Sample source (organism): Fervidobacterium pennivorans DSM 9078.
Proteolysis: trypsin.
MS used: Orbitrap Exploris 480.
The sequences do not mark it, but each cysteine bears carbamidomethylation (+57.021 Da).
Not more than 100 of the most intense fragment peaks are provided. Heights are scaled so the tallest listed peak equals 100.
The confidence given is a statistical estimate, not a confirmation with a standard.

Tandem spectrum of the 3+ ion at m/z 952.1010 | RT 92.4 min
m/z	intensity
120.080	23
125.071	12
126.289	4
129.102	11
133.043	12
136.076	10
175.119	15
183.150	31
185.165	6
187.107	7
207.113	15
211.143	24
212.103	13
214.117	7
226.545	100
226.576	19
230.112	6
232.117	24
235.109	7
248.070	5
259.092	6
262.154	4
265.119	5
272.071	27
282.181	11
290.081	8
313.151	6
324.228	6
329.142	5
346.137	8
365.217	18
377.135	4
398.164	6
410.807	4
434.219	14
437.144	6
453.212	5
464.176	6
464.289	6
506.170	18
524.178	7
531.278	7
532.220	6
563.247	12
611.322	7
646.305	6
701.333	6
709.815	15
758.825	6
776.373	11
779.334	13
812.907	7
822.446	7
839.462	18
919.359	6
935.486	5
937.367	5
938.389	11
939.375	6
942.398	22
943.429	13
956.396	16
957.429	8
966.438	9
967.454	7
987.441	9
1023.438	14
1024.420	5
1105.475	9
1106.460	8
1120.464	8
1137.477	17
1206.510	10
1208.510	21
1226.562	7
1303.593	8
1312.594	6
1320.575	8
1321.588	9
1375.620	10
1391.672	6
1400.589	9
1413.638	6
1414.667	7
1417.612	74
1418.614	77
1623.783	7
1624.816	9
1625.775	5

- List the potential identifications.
  SFDNVTYEPIATVPNTYYYYRDY [0.99]

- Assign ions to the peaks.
  imm. F 120.080
imm. Y 136.076
a2 207.113
b2 235.109
int. PIA 282.181
int. PNT 313.151
y3 453.212
b4 464.176
b5 563.247
y5 779.334
b8-H2O 938.389
b8-NH3 939.375
y6 942.398
b8 956.396
y7 1105.475
y8 1206.510
y9 1320.575
b12-NH3 1321.588
y22-NH3²⁺ 1375.620
y10-NH3 1400.589
y10 1417.612
y10 isotope 1418.614